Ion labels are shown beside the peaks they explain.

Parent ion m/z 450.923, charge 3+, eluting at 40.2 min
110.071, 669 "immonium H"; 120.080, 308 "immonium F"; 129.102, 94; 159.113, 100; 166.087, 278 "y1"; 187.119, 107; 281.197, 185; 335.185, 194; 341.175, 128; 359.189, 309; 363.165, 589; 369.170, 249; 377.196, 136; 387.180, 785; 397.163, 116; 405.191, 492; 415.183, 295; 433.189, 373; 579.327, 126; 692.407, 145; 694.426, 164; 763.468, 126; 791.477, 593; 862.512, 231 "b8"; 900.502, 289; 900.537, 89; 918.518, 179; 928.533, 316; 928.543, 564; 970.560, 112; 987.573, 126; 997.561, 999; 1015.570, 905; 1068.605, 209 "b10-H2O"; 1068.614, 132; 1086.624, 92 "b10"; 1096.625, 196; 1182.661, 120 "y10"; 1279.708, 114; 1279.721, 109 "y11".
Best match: APIRPDIVHSVF
Posterior probability: 65%
Alternative assignments: other (35%)

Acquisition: The digestion used trypsin.